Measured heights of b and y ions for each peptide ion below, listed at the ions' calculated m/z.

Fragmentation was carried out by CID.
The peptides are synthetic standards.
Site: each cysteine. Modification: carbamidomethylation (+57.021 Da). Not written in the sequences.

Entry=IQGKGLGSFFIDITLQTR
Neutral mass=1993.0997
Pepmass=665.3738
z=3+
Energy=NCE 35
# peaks
[618.357, 999] [y5]; [632.340, 869] [b12++]; [846.468, 812] [y7]; [517.309, 644] [y4]; [518.285, 499] [b10++]; [739.406, 483] [b14++]; [404.225, 483] [y3]; [731.441, 414] [y6];
[859.977, 411] [b16++]; [574.827, 401] [b11++]; [688.882, 388] [b13++]; [795.948, 387] [b15++]; [876.986, 300] [y16++]; [959.552, 202] [y8]; [276.167, 189] [y2]; [1035.562, 154] [b10];
[910.501, 152] [b17++]; [888.494, 117] [b9]; [654.393, 102] [b7]; [480.280, 86] [y8++]; [553.814, 86] [y9++]; [597.372, 77] [b6]; [741.425, 74] [b8]; [848.475, 69] [y15++];
[242.150, 52] [b2]; [427.266, 41] [b4]; [1263.673, 40] [b12]; [627.348, 38] [y10++]; [444.751, 36] [b9++]; [1106.620, 34] [y9]; [1148.646, 34] [b11]; [484.288, 17] [b5];
[299.171, 16] [b3]; [299.190, 16] [b6++]; [366.224, 16] [y6++]; [699.375, 14] [y12++]; [941.015, 13] [y17++]; [423.738, 13] [y7++]; [784.428, 9] [y14++]; [1477.805, 8] [b14];
[259.158, 7] [y4++]; [309.682, 7] [y5++]; [670.864, 6] [y11++]; [1376.757, 4] [b13]; [371.216, 4] [b8++]; [1253.689, 3] [y10]; [327.700, 3] [b7++]; [214.137, 2] [b4++];
[1397.742, 1] [y12]; [1340.721, 1] [y11]; [1590.889, 1] [b15]

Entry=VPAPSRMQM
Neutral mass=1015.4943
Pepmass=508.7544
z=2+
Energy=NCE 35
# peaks
[459.220, 999] [y8++]; [749.343, 678] [y6]; [820.380, 320] [y7]; [375.175, 296] [y6++]; [268.166, 161] [b3]; [197.128, 155] [b2]; [410.694, 145] [y7++]; [434.229, 102] [b8++];
[917.433, 43] [y8]; [652.291, 41] [y5]; [867.451, 28] [b8]; [739.392, 19] [b7]; [608.352, 14] [b6]; [565.258, 11] [y4]; [409.157, 11] [y3]; [452.250, 8] [b5];
[278.117, 7] [y2]; [150.058, 7] [y1]; [365.218, 5] [b4]; [370.200, 3] [b7++]; [283.133, 1] [y4++]

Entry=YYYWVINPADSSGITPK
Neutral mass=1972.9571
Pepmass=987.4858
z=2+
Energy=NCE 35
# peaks
[1086.543, 999] [y11]; [972.500, 769] [y10]; [1199.627, 608] [y12]; [888.429, 572] [b6]; [775.345, 391] [b5]; [1298.695, 305] [y13]; [1629.758, 255] [b14]; [345.213, 249] [y3];
[1730.806, 169] [b15]; [676.277, 166] [b4]; [1002.472, 151] [b7]; [824.422, 147] [y15++]; [1484.774, 109] [y14]; [490.197, 97] [b3]; [689.383, 88] [y7]; [515.319, 68] [y5];
[804.410, 64] [y8]; [1170.562, 54] [b9]; [602.351, 51] [y6]; [327.134, 49] [b2]; [742.891, 44] [y14++]; [875.447, 39] [y9]; [1459.653, 32] [b12]; [905.954, 28] [y16++];
[1372.621, 18] [b11]; [1647.838, 16] [y15]; [1516.674, 13] [b13]; [1099.525, 10] [b8]; [543.775, 6] [y11++]; [1810.901, 2] [y16]

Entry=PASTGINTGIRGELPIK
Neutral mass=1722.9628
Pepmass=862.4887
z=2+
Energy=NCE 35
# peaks
[1367.728, 999] [b14]; [1367.801, 999] [y13]; [1254.644, 546] [b13]; [1197.695, 353] [y11]; [357.177, 342] [b4]; [357.250, 342] [y3]; [732.894, 285] [b15++]; [778.444, 283] [y15++];
[470.334, 257] [y4]; [684.367, 209] [b14++]; [684.404, 209] [y13++]; [789.436, 177] [b16++]; [982.604, 154] [y9]; [812.499, 150] [y7]; [1068.580, 143] [b11]; [813.962, 141] [y16++];
[1083.652, 129] [y10]; [734.928, 96] [y14++]; [641.325, 93] [b7]; [656.398, 92] [y6]; [627.826, 80] [b13++]; [1577.865, 60] [b16]; [1310.779, 57] [y12]; [527.282, 56] [b6];
[655.893, 42] [y12++]; [925.583, 37] [y8]; [599.351, 34] [y11++]; [599.376, 34] [y5]; [1125.601, 33] [b12]; [742.373, 26] [b8]; [912.479, 24] [b10]; [563.304, 24] [b12++];
[414.198, 23] [b5]; [799.394, 21] [b9]; [1468.848, 21] [y14]; [534.793, 20] [b11++]; [1555.880, 19] [y15]; [542.330, 18] [y10++]; [256.129, 13] [b3]; [260.197, 11] [y2];
[463.295, 11] [y8++]; [1464.781, 9] [b15]; [1626.917, 3] [y16]

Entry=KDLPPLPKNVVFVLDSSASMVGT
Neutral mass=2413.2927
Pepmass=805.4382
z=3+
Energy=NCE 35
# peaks
[1119.614, 999] [b21++]; [1070.080, 793] [b20++]; [780.979, 433] [b14++]; [724.437, 392] [b13++]; [838.493, 272] [b15++]; [1148.125, 252] [b22++]; [664.403, 211] [b6]; [882.009, 183] [b16++];
[1004.559, 179] [b19++]; [961.043, 158] [b18++]; [601.369, 129] [b11++]; [925.525, 121] [b17++]; [674.903, 87] [b12++]; [967.440, 61] [y10]; [875.956, 48] [y17++]; [854.356, 45] [y9];
[739.329, 44] [y8]; [357.213, 37] [b3]; [1066.509, 37] [y11]; [1102.662, 33] [b10]; [1029.551, 30] [y20++]; [1213.577, 29] [y12]; [551.835, 23] [b10++]; [889.551, 20] [b8];
[932.498, 16] [y18++]; [1003.594, 15] [b9]; [652.297, 14] [y7]; [1143.606, 14] [y22++]; [276.155, 12] [y3]; [276.163, 12] [b5++]; [827.429, 11] [y16++]; [565.265, 10] [y6];
[454.266, 10] [b4]; [1201.730, 10] [b11]; [494.228, 10] [y5]; [381.231, 9] [b7++]; [244.129, 8] [b2]; [407.196, 8] [y4]; [502.300, 6] [b9++]; [1312.645, 5] [y13];
[445.279, 4] [b8++]; [1348.799, 2] [b12]; [1447.867, 1] [b13]; [1763.010, 1] [b16]; [1675.978, 1] [b15]; [1411.714, 1] [y14]; [1525.757, 1] [y15]

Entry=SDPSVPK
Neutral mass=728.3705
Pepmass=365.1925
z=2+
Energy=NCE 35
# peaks
[527.319, 999] [y5]; [264.163, 972] [y5++]; [203.066, 487] [b2]; [244.166, 62] [y2]; [486.219, 27] [b5]; [430.266, 17] [y4]; [321.676, 8] [y6++]; [147.113, 7] [y1];
[343.234, 7] [y3]; [300.119, 6] [b3]; [642.346, 4] [y6]; [583.272, 3] [b6]; [387.151, 2] [b4]; [215.637, 1] [y4++]

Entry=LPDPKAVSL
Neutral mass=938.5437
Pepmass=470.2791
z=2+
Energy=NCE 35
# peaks
[413.737, 999] [y8++]; [614.387, 273] [y6]; [721.424, 160] [b7]; [729.414, 142] [y7]; [326.171, 128] [b3]; [219.134, 101] [y2]; [404.732, 83] [b8++]; [826.467, 82] [y8];
[211.144, 56] [b2]; [808.456, 47] [b8]; [365.211, 26] [y7++]; [551.319, 16] [b5]; [517.334, 14] [y5]; [622.356, 13] [b6]; [389.239, 12] [y4]; [361.216, 11] [b7++];
[307.697, 9] [y6++]; [318.202, 6] [y3]; [423.224, 5] [b4]; [276.163, 4] [b5++]; [259.171, 3] [y5++]

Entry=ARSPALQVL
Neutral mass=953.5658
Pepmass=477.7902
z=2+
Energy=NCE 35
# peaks
[412.230, 999] [b4]; [412.243, 999] [b8++]; [724.410, 216] [b7]; [231.170, 89] [y2]; [362.709, 86] [b7++]; [596.352, 63] [b6]; [823.478, 47] [b8]; [359.229, 32] [y3];
[727.435, 11] [y7]; [228.146, 9] [b2]; [315.178, 9] [b3]; [640.403, 9] [y6]; [242.137, 7] [b5++]; [483.267, 7] [b5]; [298.679, 4] [b6++]; [543.350, 1] [y5];
[883.536, 1] [y8]

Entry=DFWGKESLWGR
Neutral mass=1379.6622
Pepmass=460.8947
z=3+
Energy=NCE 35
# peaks
[559.791, 999] [y9++]; [418.220, 289] [y3]; [263.103, 137] [b2]; [449.182, 98] [b3]; [482.232, 93] [b8++]; [466.751, 88] [y8++]; [575.272, 60] [b9++]; [232.140, 54] [y2];
[850.373, 36] [b7]; [425.690, 33] [b7++]; [209.614, 29] [y3++]; [531.304, 24] [y4]; [618.336, 22] [y5]; [963.457, 20] [b8]; [747.378, 17] [y6]; [266.156, 17] [y4++];
[438.240, 14] [y7++]; [175.119, 14] [y1]; [633.325, 11] [y10++]; [634.298, 11] [b5]; [309.672, 9] [y5++]; [374.193, 8] [y6++]; [382.174, 7] [b6++]; [763.341, 7] [b6];
[506.203, 4] [b4]; [317.653, 3] [b5++]

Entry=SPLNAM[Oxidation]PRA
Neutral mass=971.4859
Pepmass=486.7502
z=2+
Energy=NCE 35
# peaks
[442.226, 999] [b8++]; [675.324, 809] [y6]; [443.234, 692] [y8++]; [561.281, 556] [y5]; [343.209, 523] [y3]; [394.708, 367] [y7++]; [788.408, 308] [y7]; [298.176, 220] [b3];
[412.219, 217] [b4]; [630.292, 149] [b6]; [185.092, 121] [b2]; [490.244, 26] [y4]; [246.156, 22] [y2]; [883.445, 20] [b8]; [281.144, 20] [y5++]; [727.344, 19] [b7];
[338.166, 11] [y6++]; [885.461, 9] [y8]

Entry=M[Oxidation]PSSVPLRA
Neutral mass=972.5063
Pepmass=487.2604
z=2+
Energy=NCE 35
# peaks
[456.293, 999] [y4]; [729.425, 310] [y7]; [642.393, 222] [y6]; [245.095, 213] [b2]; [555.361, 113] [y5]; [442.737, 81] [b8++]; [826.478, 69] [y8]; [518.228, 68] [b5];
[413.743, 65] [y8++]; [228.650, 47] [y4++]; [419.159, 43] [b4]; [332.127, 42] [b3]; [246.156, 38] [y2]; [359.240, 21] [y3]; [365.216, 19] [y7++]; [728.365, 10] [b7];
[278.184, 4] [y5++]; [321.700, 2] [y6++]; [884.466, 1] [b8]; [615.281, 1] [b6]